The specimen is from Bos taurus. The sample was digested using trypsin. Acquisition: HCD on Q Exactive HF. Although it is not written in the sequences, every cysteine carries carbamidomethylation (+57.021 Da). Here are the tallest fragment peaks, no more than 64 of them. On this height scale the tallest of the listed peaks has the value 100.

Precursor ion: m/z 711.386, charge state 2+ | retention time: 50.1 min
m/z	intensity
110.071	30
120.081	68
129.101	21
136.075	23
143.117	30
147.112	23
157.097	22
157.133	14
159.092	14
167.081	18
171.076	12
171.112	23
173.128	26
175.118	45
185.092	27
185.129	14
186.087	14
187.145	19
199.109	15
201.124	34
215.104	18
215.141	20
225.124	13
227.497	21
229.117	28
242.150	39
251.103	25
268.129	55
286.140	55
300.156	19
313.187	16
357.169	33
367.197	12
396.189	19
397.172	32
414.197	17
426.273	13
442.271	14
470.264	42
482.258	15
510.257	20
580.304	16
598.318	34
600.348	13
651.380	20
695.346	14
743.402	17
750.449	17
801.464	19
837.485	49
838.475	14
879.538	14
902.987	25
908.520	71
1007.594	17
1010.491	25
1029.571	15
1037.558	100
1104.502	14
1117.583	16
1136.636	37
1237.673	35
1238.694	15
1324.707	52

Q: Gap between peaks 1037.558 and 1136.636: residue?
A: The interval measures 99.078 and matches valine (V), residue mass 99.068.

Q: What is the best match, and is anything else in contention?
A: PSTVEASVSYLLR, secure

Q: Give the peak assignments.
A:
136.08  immonium Y
157.10  a2
167.08  b2-H2O
175.12  y1
185.09  b2
268.13  b3-H2O
286.14  b3
300.16  internal VEA
367.20  b4-H2O
651.38  y5
750.45  y6
837.49  y7
908.52  y8
1037.56  y9
1136.64  y10
1237.67  y11
1324.71  y12

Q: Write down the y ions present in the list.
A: y1, y5, y6, y7, y8, y9, y10, y11 and y12.

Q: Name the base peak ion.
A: You are looking at y9 at m/z 1037.558, which corresponds to the last 9 residues (EASVSYLLR), charge 1+.

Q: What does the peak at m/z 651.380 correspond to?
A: m/z 651.380: y5, the last 5 residues (SYLLR), charge 1+.